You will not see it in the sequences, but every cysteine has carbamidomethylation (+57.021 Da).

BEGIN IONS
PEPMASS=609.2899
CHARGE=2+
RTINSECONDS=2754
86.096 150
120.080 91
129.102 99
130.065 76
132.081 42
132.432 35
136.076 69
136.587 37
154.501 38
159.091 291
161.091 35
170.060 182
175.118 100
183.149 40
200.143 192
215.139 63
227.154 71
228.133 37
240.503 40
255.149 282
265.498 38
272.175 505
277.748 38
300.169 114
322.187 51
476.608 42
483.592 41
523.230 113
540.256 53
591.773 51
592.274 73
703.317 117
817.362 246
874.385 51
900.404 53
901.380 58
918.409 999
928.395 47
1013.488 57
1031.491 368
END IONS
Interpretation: WLTNYW[Dioxidation]FR [45%]; alternatively WITNYW[Dioxidation]FR [45%]
Precursor neutral mass: 1216.565 Da
Fragment assignments for the first candidate: 86.096 -> imm L/I, 120.080 -> imm F, 136.076 -> imm Y, 159.091 -> imm W, 175.118 -> y1, 215.139 -> LT internal, 272.175 -> a2, 300.169 -> b2, 322.187 -> y2, 523.230 -> y3-NH3, 540.256 -> y3, 703.317 -> y4, 817.362 -> y5, 900.404 -> y6-H2O, 901.380 -> y6-NH3, 918.409 -> y6, 1013.488 -> y7-H2O, 1031.491 -> y7

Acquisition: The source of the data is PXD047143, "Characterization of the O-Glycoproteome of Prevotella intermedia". The sample comes from Prevotella intermedia ATCC 25611 = DSM 20706. Sample details: strain: ATCC 25611. Proteolytic enzyme: trypsin. MS used: Orbitrap Fusion Lumos.